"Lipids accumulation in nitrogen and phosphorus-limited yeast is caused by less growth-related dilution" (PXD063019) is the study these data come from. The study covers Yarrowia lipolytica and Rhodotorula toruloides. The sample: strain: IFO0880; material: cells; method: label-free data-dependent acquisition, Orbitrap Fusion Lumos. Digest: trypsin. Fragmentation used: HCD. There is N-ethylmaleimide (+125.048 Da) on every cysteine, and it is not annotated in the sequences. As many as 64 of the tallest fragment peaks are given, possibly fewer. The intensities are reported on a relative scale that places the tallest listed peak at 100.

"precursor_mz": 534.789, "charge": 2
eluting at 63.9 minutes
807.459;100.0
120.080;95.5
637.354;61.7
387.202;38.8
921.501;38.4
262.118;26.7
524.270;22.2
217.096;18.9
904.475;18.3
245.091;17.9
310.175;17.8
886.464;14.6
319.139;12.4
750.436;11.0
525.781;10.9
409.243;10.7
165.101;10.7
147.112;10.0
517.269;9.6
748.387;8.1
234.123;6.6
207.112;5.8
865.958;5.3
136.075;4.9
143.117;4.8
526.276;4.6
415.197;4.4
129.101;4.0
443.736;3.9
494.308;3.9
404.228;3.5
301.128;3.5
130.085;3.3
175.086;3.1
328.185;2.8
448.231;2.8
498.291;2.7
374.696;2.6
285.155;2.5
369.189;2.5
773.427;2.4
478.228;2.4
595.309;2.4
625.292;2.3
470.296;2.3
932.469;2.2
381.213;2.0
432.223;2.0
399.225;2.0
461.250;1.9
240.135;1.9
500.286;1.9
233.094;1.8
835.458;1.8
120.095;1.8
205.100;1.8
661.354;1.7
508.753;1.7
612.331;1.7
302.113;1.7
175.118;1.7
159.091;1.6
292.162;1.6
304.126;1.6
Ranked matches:
1. FNGLLDVYK, near certain
Intensity explained: 74% | Backbone bonds with an ion: 8 of 8 | Neutral mass: 1067.563 Da | Peptide ends: one end was not made by the enzyme
Assignments:
807.459;100.0 "y7"
120.080;95.5 "F immonium"
637.354;61.7 "y5"
387.202;38.8 "?"
921.501;38.4 "y8"
262.118;26.7 "b2"
524.270;22.2 "y4"
217.096;18.9 "?"
904.475;18.3 "y8-NH3"
245.091;17.9 "b2-NH3"
310.175;17.8 "y2"
886.464;14.6 "?"
319.139;12.4 "b3"
750.436;11.0 "y6"
525.781;10.9 "prec-H2O++"
409.243;10.7 "y3"
165.101;10.7 "?"
147.112;10.0 "y1"
517.269;9.6 "?"
748.387;8.1 "?"
234.123;6.6 "a2"
207.112;5.8 "?"
865.958;5.3 "?"
136.075;4.9 "Y immonium"
143.117;4.8 "?"
526.276;4.6 "prec-NH3++"
415.197;4.4 "b4-NH3"
129.101;4.0 "y1-H2O"
443.736;3.9 "?"
494.308;3.9 "?"
404.228;3.5 "a4"
301.128;3.5 "b3-H2O"
130.085;3.3 "y1-NH3"
175.086;3.1 "?"
328.185;2.8 "int(LDV)"
448.231;2.8 "?"
498.291;2.7 "?"
374.696;2.6 "?"
285.155;2.5 "int(NGL)"
369.189;2.5 "?"
773.427;2.4 "?"
478.228;2.4 "?"
595.309;2.4 "?"
625.292;2.3 "?"
470.296;2.3 "?"
932.469;2.2 "?"
381.213;2.0 "?"
432.223;2.0 "b4"
399.225;2.0 "int(GLLD)"
461.250;1.9 "y8++"
240.135;1.9 "?"
500.286;1.9 "?"
233.094;1.8 "?"
835.458;1.8 "?"
120.095;1.8 "?"
205.100;1.8 "?"
661.354;1.7 "?"
508.753;1.7 "?"
612.331;1.7 "?"
302.113;1.7 "b3-NH3"
175.118;1.7 "?"
159.091;1.6 "?"
292.162;1.6 "y2-H2O"
304.126;1.6 "?"